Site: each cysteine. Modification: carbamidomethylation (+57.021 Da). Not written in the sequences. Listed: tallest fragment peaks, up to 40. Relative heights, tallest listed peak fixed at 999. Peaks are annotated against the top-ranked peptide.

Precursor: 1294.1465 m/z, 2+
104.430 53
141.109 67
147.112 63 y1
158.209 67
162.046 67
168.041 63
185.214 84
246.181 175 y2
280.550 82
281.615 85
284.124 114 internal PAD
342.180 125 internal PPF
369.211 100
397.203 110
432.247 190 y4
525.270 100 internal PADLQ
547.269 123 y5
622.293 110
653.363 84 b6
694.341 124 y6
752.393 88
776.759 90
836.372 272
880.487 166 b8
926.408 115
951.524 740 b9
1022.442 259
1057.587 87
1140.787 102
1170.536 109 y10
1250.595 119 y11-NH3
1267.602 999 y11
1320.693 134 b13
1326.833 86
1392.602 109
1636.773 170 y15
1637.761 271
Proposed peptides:
* KPADLQNLAPGTNPPFMTFDGEVK (90%)
Modified residues: none
Error: -0.1 ppm
Bond coverage: 10 of 23
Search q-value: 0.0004
Stretches of unproven order: K1-Q6, N7-L8, P10-N13, P15-T18, G21-E22

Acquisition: Peptides were generated by digestion with trypsin. The data come from Orbitrap Fusion Lumos.